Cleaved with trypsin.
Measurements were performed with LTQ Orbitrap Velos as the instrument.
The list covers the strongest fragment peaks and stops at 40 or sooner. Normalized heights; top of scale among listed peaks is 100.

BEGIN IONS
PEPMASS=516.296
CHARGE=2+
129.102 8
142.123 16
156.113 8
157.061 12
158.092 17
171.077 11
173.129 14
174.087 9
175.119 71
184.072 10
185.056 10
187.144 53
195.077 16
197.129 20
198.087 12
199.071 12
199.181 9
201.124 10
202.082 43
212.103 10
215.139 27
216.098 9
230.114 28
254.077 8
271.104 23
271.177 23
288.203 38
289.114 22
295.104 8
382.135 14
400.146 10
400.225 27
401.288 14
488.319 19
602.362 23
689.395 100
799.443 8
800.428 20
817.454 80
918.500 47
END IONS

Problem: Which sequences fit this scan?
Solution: ITQSNSILR, 99%

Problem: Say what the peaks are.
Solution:
158.09  y1-NH3+
173.13  int. SI-CO
174.09  int. SN-CO
175.12  y1+
184.07  int. SN-H2O
187.14  a2+
197.13  b2-H2O+
198.09  int. QS-H2O
201.12  int. SI
202.08  int. SN
212.10  int. TQ-H2O
215.14  b2+
216.10  int. QS
230.11  int. TQ
271.10  int. SNS-H2O
271.18  y2-NH3+
288.20  y2+
289.11  int. SNS
400.23  y7-H2O++
401.29  y3+
488.32  y4+
602.36  y5+
689.40  y6+
799.44  y7-H2O+
800.43  y7-NH3+
817.45  y7+
918.50  y8+

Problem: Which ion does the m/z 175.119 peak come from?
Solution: The ion y1+ gives the peak at m/z 175.119; it corresponds to the last residue (R), charge 1+.

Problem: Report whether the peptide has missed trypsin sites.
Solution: No missed cleavages.

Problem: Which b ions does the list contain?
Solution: b2.

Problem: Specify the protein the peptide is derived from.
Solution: glutathione transferase (MGAL_10B052408, A0A8B6CC47), residues 69 to 77 (shared; other genes: 1).